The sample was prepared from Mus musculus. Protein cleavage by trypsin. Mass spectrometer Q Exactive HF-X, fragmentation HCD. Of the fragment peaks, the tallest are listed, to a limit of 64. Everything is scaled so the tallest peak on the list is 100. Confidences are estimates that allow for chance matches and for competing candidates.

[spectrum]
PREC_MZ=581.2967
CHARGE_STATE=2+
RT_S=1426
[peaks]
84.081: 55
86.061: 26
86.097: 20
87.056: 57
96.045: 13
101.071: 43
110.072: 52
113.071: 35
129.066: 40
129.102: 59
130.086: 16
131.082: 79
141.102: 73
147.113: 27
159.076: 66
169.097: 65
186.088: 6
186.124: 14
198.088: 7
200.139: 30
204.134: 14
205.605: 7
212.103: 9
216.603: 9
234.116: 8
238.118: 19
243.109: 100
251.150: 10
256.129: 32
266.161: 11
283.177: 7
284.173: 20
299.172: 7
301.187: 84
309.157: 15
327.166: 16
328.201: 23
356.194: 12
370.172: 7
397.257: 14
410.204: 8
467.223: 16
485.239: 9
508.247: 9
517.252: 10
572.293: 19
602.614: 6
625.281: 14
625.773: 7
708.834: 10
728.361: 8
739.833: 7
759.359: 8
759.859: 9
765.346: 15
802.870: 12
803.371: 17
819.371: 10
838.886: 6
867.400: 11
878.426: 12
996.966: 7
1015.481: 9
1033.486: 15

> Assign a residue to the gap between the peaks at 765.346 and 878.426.
Between the peaks lies a gap of 113.080, matching leucine or isoleucine (L/I), for which the residue mass is 113.084.

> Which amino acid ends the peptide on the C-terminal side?
Residue: lysine (K).

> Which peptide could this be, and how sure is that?
  KGTFTDDLHK - 0.99

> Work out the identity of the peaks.
imm(K-NH3): 84.081
imm(L/I): 86.097
imm(H): 110.072
y1-H2O: 129.102
y1-NH3: 130.086
y1: 147.113
b2-NH3: 169.097
b2: 186.124
y2-H2O: 266.161
y2: 284.173
y3: 397.257
b9 2+: 508.247
y9 2+: 517.252
parent-H2O 2+: 572.293
y6: 728.361
b7: 765.346
b8: 878.426
b9: 1015.481
y9: 1033.486